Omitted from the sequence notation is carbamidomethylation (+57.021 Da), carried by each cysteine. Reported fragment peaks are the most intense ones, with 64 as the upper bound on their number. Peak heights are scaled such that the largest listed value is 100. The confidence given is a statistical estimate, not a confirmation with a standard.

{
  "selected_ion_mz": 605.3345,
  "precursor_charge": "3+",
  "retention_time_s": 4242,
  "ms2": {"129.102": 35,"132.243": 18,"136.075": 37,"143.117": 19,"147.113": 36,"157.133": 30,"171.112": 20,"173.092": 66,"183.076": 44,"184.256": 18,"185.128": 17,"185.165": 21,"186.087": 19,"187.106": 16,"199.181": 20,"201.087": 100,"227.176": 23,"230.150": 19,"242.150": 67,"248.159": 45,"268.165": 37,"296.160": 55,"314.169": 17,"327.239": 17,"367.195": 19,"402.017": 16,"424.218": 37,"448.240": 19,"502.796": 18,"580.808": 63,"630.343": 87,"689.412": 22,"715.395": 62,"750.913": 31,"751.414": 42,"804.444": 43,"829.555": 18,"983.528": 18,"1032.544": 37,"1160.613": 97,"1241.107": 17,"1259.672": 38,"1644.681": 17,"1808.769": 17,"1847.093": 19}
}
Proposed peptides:
1. EAIAGLVGAEVDKLAETK, confident, 99%
PTMs: none; Molecular formula: C79H136N20O28; Theoretical neutral mass: 1812.9833 Da; Mass error: -0.9 ppm; Intensity explained: 76%; Cleavages seen: 11 of 17; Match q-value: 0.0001; Neutral mass: 1812.982 Da; Residues whose order the peaks leave open: E1-A2, G5-L6, G8-A9, E10-V11, K13-L14, A15-E16
Assigned peaks: y1-H2O at 129.102; int GL-CO at 143.117; y1 at 147.113; int AI-CO at 157.133; int GL at 171.112; a2 at 173.092; b2-H2O at 183.076; int AI at 185.128; b2 at 201.087; y2-H2O at 230.150; int IAG at 242.150; y2 at 248.159; b3-H2O at 296.160; b3 at 314.169; b4-H2O at 367.195; b5-H2O at 424.218; y4 at 448.240; y11++ at 580.808; y12++ at 630.343; y6 at 689.412; y14++ at 715.395; y15++ at 750.913; y15++ M+1 at 751.414; y7 at 804.444; y9 at 1032.544; y11 at 1160.613; y12 at 1259.672

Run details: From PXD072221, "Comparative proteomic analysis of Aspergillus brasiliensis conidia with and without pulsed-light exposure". Sample species: Aspergillus brasiliensis CBS 101740. Shotgun proteomics compared Aspergillus brasiliensis conidia exposed to a high-fluence pulsed-light treatment (xenon lamp) with untreated conidia, to assess molecular alterations such as oxidative damage. Four biological replicates per condition, label-free. Conditions of this sample: strain: CBS 101740; material: conidia; treatment: untreated control; dose: 0 J/cm2. The protein sample was treated with trypsin for digestion. What were the spectra measured on? Q Exactive HF.